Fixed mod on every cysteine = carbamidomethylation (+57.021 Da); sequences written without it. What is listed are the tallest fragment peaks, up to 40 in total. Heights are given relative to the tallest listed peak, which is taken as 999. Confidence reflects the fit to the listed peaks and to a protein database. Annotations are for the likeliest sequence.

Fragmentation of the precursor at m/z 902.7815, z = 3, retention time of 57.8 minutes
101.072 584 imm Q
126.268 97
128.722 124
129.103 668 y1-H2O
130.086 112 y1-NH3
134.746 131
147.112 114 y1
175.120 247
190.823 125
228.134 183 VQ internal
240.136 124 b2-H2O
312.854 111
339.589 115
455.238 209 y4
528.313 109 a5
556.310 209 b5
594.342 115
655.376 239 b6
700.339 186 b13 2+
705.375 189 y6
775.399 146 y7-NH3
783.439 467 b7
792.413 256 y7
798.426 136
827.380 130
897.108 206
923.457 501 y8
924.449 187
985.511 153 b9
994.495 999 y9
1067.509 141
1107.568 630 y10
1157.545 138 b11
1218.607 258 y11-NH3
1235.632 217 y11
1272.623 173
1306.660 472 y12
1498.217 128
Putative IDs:
1. KENALVQMADGNQAQLAMSHLNGHK selected as M+1 (highly likely)
Elemental formula: C112H185N37O37S2
Bond coverage: 14 of 24
Protein: Polypyrimidine tract-binding protein 1 (PTBP1, P26599)
Location: 400-424
Order taken from the database: K1-L5, M8-A9, D10-G11, N12-Q13, H20-L21, N22-H24

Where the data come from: Sample: Homo sapiens. Experimental condition: material: liver tissue; method: LC-MS/MS, Q Exactive HF. Digestion was done with trypsin. Tandem mass spectra were obtained by HCD.